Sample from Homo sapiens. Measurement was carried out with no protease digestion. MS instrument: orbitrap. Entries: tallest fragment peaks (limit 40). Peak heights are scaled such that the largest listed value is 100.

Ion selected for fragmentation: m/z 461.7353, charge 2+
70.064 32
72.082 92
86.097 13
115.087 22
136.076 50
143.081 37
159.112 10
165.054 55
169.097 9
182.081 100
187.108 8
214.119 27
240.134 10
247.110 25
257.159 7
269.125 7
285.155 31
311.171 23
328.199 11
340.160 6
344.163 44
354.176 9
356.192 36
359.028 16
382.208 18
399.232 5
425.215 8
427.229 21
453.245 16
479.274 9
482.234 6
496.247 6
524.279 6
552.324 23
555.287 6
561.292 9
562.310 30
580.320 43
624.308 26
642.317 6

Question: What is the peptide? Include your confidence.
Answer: AAAAAAQSVY - almost certain, 99%

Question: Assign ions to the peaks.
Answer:
72.08	imm V
115.09	a2
136.08	imm Y
143.08	b2
159.11	internal-SV-CO
169.10	internal-SV-H2O
182.08	y1
187.11	internal-SV
214.12	b3
257.16	a4
285.16	b4
328.20	a5
356.19	b5
399.23	a6
427.23	b6
555.29	b7
624.31	b8-H2O
642.32	b8

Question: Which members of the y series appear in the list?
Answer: y1.

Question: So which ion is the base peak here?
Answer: m/z 182.081 is labelled y1, which refers to the last residue (Y), charge 1+.

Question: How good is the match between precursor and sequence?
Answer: Since the calculated m/z is 461.7351, the error works out to +0.5 ppm.

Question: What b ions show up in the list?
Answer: b2, b3, b4, b5, b6, b7 and b8.